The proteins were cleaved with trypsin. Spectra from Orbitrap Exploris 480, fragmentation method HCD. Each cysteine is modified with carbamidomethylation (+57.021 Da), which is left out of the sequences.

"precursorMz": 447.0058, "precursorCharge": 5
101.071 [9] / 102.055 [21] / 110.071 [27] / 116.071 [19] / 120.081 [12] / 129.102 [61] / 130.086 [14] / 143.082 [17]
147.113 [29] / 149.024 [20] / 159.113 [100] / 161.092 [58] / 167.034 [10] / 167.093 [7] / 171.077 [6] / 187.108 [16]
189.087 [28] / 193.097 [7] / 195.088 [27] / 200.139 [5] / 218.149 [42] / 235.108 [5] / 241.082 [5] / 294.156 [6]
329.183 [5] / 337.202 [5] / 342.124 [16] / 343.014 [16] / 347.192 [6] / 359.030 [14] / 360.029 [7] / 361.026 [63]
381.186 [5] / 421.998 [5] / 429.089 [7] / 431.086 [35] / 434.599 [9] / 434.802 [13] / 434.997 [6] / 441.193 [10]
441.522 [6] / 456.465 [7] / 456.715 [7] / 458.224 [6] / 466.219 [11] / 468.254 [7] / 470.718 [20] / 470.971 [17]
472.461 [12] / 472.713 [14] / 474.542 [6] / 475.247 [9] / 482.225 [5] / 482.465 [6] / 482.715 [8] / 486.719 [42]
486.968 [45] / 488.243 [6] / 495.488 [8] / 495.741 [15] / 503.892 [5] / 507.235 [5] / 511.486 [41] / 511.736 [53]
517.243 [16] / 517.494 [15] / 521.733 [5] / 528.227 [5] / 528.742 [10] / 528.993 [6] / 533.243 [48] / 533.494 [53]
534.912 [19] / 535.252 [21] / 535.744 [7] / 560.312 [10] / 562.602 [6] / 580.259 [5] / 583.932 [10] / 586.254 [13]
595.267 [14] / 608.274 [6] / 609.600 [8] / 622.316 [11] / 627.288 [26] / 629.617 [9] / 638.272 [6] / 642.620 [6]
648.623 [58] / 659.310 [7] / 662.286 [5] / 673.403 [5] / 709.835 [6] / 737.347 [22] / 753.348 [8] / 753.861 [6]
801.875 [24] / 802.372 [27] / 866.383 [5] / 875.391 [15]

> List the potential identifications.
TSVGHM(+15.99)PSTKEEGHDFQEAK
Reliability: confident
Alternatives: -

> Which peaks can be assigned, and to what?
ion	m/z
y(1)	147.11
y(2)	218.15
y(3)	347.19
y(4)	475.25
y(5)	622.32
y(6)	737.35
y(8)++	466.22
y(10)++	595.27
y(11)++	659.31
y(12)++	709.84
y(13)++	753.35
y(14)++	801.88
y(14)+++	534.91
y(15)++	875.39
y(15)+++	583.93
y(16)+++	629.62
y(17)+++	648.62
b(2)	189.09
b(16)+++	586.25
y(1)-H2O	129.10
y(1)-NH3	130.09
y(2)-H2O	200.14
y(3)-H2O	329.18
y(4)-NH3	458.22
y(9)-H2O++	521.73
y(15)-H2O++	866.38
b(2)-H2O	171.08
a(2)	161.09
internal VGH	294.16
internal GHM(+15.99)	342.12
internal SVGH	381.19
internal VGHM(+15.99)	441.19
imm Q	101.07
imm E	102.06
imm H	110.07
imm F	120.08
y(14)++ M+1	802.37

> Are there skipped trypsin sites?
After K10; 1 in total.

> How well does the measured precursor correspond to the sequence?
The theoretical m/z is 447.0065, which gives an error of -1.5 ppm.

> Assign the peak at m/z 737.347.
m/z: 737.347 | Ion: y(6) | Description: the last 6 residues (DFQEAK), charge 1+

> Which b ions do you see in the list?
b2 and b16.